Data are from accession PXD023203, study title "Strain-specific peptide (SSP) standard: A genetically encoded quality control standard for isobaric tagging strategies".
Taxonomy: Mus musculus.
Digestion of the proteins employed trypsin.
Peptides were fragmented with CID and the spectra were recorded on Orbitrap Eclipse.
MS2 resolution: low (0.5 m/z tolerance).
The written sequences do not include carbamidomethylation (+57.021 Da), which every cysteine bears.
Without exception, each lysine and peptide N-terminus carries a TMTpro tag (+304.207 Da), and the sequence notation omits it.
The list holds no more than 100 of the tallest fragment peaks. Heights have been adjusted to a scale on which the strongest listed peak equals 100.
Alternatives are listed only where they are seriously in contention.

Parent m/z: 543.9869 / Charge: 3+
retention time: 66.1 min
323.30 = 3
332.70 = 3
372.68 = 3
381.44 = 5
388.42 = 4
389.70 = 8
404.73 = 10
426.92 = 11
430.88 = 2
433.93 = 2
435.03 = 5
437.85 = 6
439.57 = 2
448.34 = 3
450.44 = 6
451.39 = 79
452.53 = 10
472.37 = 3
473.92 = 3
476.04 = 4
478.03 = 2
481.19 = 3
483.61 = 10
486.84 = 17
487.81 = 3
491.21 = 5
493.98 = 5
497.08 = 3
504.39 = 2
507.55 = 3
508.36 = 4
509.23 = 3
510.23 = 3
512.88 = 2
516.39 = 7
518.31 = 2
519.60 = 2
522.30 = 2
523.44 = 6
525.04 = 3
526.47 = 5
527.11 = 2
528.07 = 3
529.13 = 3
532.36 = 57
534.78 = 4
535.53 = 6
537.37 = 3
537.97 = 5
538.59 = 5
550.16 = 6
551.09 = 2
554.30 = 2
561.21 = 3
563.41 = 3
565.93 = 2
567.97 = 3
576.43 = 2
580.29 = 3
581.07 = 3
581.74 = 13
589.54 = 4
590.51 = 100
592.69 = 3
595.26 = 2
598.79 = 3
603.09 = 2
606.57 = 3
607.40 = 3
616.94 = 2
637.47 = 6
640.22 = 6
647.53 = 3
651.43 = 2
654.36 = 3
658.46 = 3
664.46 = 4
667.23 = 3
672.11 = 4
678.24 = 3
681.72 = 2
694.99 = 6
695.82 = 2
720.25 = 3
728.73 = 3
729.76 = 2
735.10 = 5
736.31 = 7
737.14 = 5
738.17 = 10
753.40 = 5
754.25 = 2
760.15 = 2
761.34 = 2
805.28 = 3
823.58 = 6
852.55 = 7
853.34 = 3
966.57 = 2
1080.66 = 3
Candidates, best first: {"YLGDVNNVK": "secure, 99%"}
Modified residues: only the fixed ones
Formula: C61[13C]14H122N14[15N]4O21
Calculated mass: 1628.9383 Da
Mass error: +0.3 ppm
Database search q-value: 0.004
Protein match: Ectonucleotide pyrophosphatase/phosphodiesterase family member 1 (Enpp1, P06802)
Taxon: Mus musculus
Measured neutral mass: 1628.939 Da
Peak identities: y1+ (451.39) | y3+ (664.46) | y4++ (389.70) | b4+ (753.40) | b5+ (852.55) | b5++ (426.92) | b6+ (966.57) | b6++ (483.61) | b7+ (1080.66) | b8++ (590.51) | y1+ M+1 (452.53) | b4+ M+1 (754.25)